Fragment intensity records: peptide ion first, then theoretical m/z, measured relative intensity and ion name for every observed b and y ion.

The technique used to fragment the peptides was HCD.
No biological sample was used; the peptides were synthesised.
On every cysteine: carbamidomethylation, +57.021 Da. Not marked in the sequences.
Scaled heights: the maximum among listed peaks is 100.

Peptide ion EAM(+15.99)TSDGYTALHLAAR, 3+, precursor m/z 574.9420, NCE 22
201.087/4 (b2)
284.172/2 (y5(2+))
317.193/2 (y3)
340.714/1 (y6(2+))
348.122/5 (b3)
376.232/3 (y7(2+))
426.756/8 (y8(2+))
430.277/3 (y4)
449.170/2 (b4)
536.799/29 (y10(2+))
567.336/6 (y5)
594.312/60 (y11(2+))
637.828/82 (y12(2+))
680.420/2 (y6)
688.352/100 (y13(2+))
751.457/2 (y7)
761.870/20 (y14(2+))
852.505/3 (y8)

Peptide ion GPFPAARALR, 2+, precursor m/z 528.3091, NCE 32
155.081/100 (b2)
175.119/100 (y1)
302.150/25 (b3)
377.738/75 (y7(2+))
754.468/50 (y7)
881.499/50 (b9)

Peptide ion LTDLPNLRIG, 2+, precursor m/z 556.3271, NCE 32
215.139/10 (b2)
330.166/34 (b3)
335.206/9 (y6(2+))
345.224/3 (y3)
391.748/2 (y7(2+))
443.250/2 (b4)
458.309/2 (y4)
572.352/4 (y5)
669.404/100 (y6)
782.488/18 (y7)
897.515/38 (y8)
998.563/14 (y9)

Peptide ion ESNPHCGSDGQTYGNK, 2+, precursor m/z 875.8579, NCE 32
147.113/9 (y1)
261.156/13 (y2)
318.177/25 (y3)
481.241/20 (y4)
565.237/20 (b5)
582.288/16 (y5)
662.273/40 (y12(2+))
710.799/100 (y13(2+))
725.267/12 (b6)
767.368/21 (y7)
811.337/6 (y15(2+))
984.348/8 (b9)
1026.449/33 (y10)
1169.428/11 (b11)
1186.479/45 (y11)
1270.475/6 (b12)
1323.538/9 (y12)
1420.591/13 (y13)

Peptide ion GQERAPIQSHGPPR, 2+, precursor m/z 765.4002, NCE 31
175.119/18 (y1)
186.087/23 (b2)
369.224/31 (y3)
426.246/34 (y4)
471.231/32 (b4)
494.770/19 (y9(2+))
581.292/22 (b11(2+))
608.339/100 (y11(2+))
629.818/22 (b12(2+))
988.532/79 (y9)
1059.569/84 (y10)
1104.554/46 (b10)
1161.576/46 (b11)

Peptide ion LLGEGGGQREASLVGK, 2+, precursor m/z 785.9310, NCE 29
147.113/19 (y1)
204.134/100 (y2)
227.175/20 (b2)
284.197/11 (b3)
303.203/42 (y3)
413.239/5 (b4)
416.287/12 (y4)
470.261/1 (b5)
499.257/3 (b10(2+))
503.319/10 (y5)
534.775/4 (b11(2+))
551.304/2 (y11(2+))
574.356/6 (y6)
578.291/35 (b12(2+))
579.815/26 (y12(2+))
634.833/12 (b13(2+))
644.336/8 (y13(2+))
672.847/72 (y14(2+))
684.367/7 (b14(2+))
703.398/2 (y7)
712.362/3 (b8)
712.878/2 (b15(2+))
729.389/32 (y15(2+))
859.500/5 (y8)
868.464/4 (b9)
987.558/2 (y9)
997.506/7 (b10)
1044.580/5 (y10)
1068.543/12 (b11)
1101.601/7 (y11)
1155.575/25 (b12)
1158.623/26 (y12)
1268.659/54 (b13)
1287.665/5 (y13)
1344.687/42 (y14)
1367.728/72 (b14)
1424.749/21 (b15)
1457.771/2 (y15)

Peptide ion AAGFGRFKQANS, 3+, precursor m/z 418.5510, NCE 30
106.050/7 (y1)
143.081/47 (b2)
200.103/6 (b3)
220.093/19 (y2)
291.130/6 (y3)
418.232/41 (b8(2+))
454.241/7 (y8(2+))
482.262/14 (b9(2+))
527.775/11 (y9(2+))
547.283/12 (y5)
556.286/100 (y10(2+))
591.804/56 (y11(2+))
907.474/8 (y8)
963.516/6 (b9)

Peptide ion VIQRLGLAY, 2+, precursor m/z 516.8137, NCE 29
182.081/85 (y1)
213.160/33 (b2)
253.118/52 (y2)
334.216/5 (b6(2+))
341.218/5 (b3)
366.202/2 (y3)
390.758/10 (b7(2+))
410.737/3 (y7(2+))
423.224/2 (y4)
426.277/7 (b8(2+))
467.279/9 (y8(2+))
497.319/9 (b4)
536.308/2 (y5)
610.404/8 (b5)
667.425/18 (b6)
692.409/14 (y6)
780.509/55 (b7)
820.468/100 (y7)
851.546/57 (b8)
933.552/11 (y8)

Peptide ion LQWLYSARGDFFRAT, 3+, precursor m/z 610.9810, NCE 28
120.066/2 (y1)
242.150/21 (b2)
428.229/3 (b3)
520.767/1 (y9(2+))
564.283/6 (y10(2+))
641.341/3 (y5)
645.815/19 (y11(2+))
702.357/22 (y12(2+))
795.397/100 (y13(2+))
859.426/6 (y14(2+))

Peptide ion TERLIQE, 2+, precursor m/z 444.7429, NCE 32
148.060/37 (y1)
231.098/8 (b2)
250.645/6 (b4(2+))
276.119/7 (y2)
307.187/3 (b5(2+))
387.199/48 (b3)
500.283/76 (b4)
613.367/100 (b5)
658.388/20 (y5)
741.425/27 (b6)
787.431/6 (y6)

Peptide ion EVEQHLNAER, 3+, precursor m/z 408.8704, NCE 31
175.119/32 (y1)
229.118/2 (b2)
304.162/11 (y2)
370.196/69 (y6(2+))
375.199/35 (y3)
434.225/1 (y7(2+))
489.242/97 (y4)
498.746/13 (y8(2+))
548.281/3 (y9(2+))
602.326/100 (y5)
739.385/42 (y6)
850.405/1 (b7)

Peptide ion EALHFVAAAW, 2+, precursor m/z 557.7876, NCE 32
205.097/100 (y1)
276.134/33 (y2)
451.230/22 (b4)
598.298/35 (b5)
697.367/27 (b6)
768.404/34 (b7)
839.441/43 (b8)
910.478/18 (b9)